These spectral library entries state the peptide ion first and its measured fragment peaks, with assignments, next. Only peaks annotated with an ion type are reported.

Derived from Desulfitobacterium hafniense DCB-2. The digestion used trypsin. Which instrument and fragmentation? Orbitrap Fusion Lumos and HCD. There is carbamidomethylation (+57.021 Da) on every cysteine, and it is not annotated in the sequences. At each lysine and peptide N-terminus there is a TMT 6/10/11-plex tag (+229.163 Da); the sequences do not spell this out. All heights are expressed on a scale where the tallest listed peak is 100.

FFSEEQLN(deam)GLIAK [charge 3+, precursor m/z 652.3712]
101.071 5 imm Q
102.055 10 imm E
120.081 3 imm F
143.118 2 int. GL-CO
157.134 1 int. IA-CO
171.113 1 int. GL
173.056 1 int. N(deam)G
185.129 1 int. IA
199.072 2 int. SE-H2O
201.124 1 int. LN(deam)-CO
217.082 1 int. SE
229.119 5 int. LN(deam)
230.171 23 cleaved tag
240.099 8 int. EQ-H2O
241.082 5 int. EE-H2O
258.109 3 int. EQ
259.093 2 int. EE
286.141 8 int. LN(deam)G
328.115 1 int. SEE-H2O
346.126 1 int. SEE
349.245 3 a1
357.178 2 int. QLN(deam)
359.251 1 y1-NH3
376.277 43 y1
377.240 13 b1
447.315 100 y2
496.314 4 a2
524.309 19 b2
560.399 53 y3
583.346 3 a3
593.331 9 b3-H2O
611.341 20 b3
673.483 5 y4
712.389 9 a4
722.374 5 b4-H2O
730.505 15 y5
740.384 51 b4
841.432 9 a5
845.532 12 y6
851.415 2 b5-H2O
869.427 40 b5
958.616 3 y7
969.491 10 a6
979.476 6 b6-H2O
997.486 42 b6
1092.559 1 b7-H2O
1110.571 3 b7
1111.574 4 b7 isotope
1225.597 8 b8
1265.598 2 b9-NH3
1282.618 16 b9
1367.710 2 a10
1368.711 2 a10 isotope
1395.701 2 b10
Chance of being right: 0.99

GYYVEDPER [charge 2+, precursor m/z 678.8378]
112.087 1 imm R-NH3
136.076 5 imm Y
157.109 1 y1-H2O
158.093 4 y1-NH3
175.120 43 y1
199.109 6 int. PE-CO
227.104 9 int. PE
230.171 13 cleaved tag
259.198 3 a1
287.136 4 y2-NH3
287.193 10 b1
299.140 2 int. YY-CO
304.163 2 y2
327.135 1 int. YY
383.205 5 y3-H2O
384.189 15 y3-NH3
401.216 100 y3
422.262 12 a2
450.257 19 b2
499.217 2 y4-NH3
516.243 3 y4
585.326 11 a3
613.321 27 b3
684.395 6 a4
712.390 14 b4
744.355 1 y6
813.438 4 a5
841.433 13 b5
907.419 2 y7
938.449 1 b6-H2O
956.460 49 b6
1070.482 1 y8
Chance of being right: 0.99